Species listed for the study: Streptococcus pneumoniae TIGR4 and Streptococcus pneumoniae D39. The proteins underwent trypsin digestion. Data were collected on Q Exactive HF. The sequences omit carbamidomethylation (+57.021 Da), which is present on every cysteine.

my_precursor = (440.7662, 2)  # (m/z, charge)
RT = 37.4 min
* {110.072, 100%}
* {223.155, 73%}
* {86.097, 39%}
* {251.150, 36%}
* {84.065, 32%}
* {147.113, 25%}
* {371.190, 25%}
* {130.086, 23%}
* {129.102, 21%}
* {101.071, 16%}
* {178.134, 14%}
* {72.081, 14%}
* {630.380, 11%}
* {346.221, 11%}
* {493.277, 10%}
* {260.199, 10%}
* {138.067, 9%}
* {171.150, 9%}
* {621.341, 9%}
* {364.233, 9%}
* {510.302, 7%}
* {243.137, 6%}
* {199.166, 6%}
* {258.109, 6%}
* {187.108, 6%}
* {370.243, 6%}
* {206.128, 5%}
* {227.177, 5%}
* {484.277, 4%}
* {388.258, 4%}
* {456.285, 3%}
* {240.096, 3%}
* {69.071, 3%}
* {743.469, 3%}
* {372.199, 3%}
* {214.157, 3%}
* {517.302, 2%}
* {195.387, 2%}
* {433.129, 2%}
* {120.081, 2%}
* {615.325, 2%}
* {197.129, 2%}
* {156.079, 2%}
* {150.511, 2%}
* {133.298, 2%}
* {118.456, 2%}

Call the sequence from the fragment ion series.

Precursor at m/z 440.7662 and 2+, hence neutral mass 879.518 Da.

y ladder, read from the C-terminal end, beginning with water plus a proton (19.018):
y1 147.113: +128.095 = K
y2 260.199: +113.086 = L/I
y3 388.258: +128.059 = Q
y4 517.302: +129.044 = E
y5 630.380: +113.078 = L/I
y6 743.469: +113.089 = L/I
Step from the last y ion to MH+: 137.06 = H

From the N-terminus, the b series, with one proton (1.007) as its origin:
b2 251.150: +250.143 = perhaps H + L/I (order unknown)
b3 364.233: +113.083 = L/I
b4 493.277: +129.044 = E
b5 621.341: +128.064 = Q
Interval from the last b ion to the full peptide (MH+ less H2O): 241.17 = perhaps K + L/I (order unknown)

Peptide: HILEQIK | calculated mass: 879.518 Da. Telling L from I takes more than these masses.

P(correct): 0.99
Assignments:
imm L/I	86.097
imm Q	101.071
imm H	110.072
y(1)-H2O+	129.102
y(1)-NH3+	130.086
y(1)+	147.113
a(2)+	223.155
internal-IL	227.177
internal-EQ-H2O	240.096
internal-LE	243.137
b(2)+	251.150
internal-EQ	258.109
y(2)+	260.199
b(3)-H2O+	346.221
b(3)+	364.233
y(3)-H2O+	370.243
internal-LEQ	371.190
y(3)+	388.258
internal-ILEQ	484.277
b(4)+	493.277
y(4)+	517.302
b(5)+	621.341
y(5)+	630.380
y(6)+	743.469